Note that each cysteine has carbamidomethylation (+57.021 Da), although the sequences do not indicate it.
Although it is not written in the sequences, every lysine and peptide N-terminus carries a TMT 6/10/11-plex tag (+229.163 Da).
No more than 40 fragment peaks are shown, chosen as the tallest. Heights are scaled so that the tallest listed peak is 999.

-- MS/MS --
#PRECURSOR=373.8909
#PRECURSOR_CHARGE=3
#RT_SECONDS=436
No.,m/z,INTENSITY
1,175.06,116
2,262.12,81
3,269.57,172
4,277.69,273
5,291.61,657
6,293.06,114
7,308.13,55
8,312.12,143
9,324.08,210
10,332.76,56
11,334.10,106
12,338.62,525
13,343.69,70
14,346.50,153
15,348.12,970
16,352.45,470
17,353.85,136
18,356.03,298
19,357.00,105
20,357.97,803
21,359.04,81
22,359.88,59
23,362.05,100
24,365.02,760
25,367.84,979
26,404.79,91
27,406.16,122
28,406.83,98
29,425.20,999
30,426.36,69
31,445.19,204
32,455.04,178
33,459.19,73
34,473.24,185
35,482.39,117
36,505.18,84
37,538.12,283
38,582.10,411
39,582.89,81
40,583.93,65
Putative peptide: SQHIIHR (prob. 0.99)
Mods: only the fixed ones
Mass error: -0.3 ppm
Share of listed intensity explained: 48%
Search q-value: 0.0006
Protein's organism: Mus musculus
Stretches of unproven order: S1-Q2
Peak annotations: y1 175.06 | y4(2+) 269.57 | b3(2+) 291.61 | y2 312.12 | y5(2+) 338.62 | b4(2+) 348.12 | precursor-H2O(3+) 367.84 | b5(2+) 404.79 | y3 425.20 | y3 isotope 426.36 | b2 445.19 | b6(2+) 473.24

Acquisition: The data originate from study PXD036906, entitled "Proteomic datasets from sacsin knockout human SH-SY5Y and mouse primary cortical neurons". Source organism: Mus musculus. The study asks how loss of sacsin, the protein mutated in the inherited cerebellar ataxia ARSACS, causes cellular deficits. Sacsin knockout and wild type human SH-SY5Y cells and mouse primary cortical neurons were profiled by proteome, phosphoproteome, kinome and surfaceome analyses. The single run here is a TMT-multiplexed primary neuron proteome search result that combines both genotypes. Cleavage enzyme: trypsin. Peptides were fragmented with CID. Fragments were measured at unit resolution, so match them within 0.5 m/z.